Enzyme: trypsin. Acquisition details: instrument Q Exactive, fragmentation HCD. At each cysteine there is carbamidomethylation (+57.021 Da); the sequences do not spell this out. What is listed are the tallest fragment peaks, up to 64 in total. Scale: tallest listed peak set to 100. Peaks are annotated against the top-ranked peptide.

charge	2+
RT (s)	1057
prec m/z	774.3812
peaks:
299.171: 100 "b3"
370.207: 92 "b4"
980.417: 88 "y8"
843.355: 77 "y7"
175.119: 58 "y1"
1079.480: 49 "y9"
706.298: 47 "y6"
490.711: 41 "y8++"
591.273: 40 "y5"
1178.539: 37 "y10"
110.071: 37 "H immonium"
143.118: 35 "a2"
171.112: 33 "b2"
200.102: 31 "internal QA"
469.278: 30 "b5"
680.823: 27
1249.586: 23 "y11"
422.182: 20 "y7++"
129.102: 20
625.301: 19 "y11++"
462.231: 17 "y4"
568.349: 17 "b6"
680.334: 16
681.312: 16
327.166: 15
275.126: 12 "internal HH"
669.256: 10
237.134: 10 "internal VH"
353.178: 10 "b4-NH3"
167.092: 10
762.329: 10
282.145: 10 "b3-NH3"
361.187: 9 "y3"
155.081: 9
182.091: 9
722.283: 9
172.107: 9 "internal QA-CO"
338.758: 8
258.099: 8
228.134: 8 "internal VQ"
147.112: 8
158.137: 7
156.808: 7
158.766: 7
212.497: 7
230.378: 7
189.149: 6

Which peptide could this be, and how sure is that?
AVQAVVHHN[Deamidated]ETADR
Confidence: very high, 99%

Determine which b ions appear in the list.
b2, b3, b4, b5 and b6.

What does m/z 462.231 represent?
m/z 462.231 = y4; the last 4 residues (TADR), charge 1+.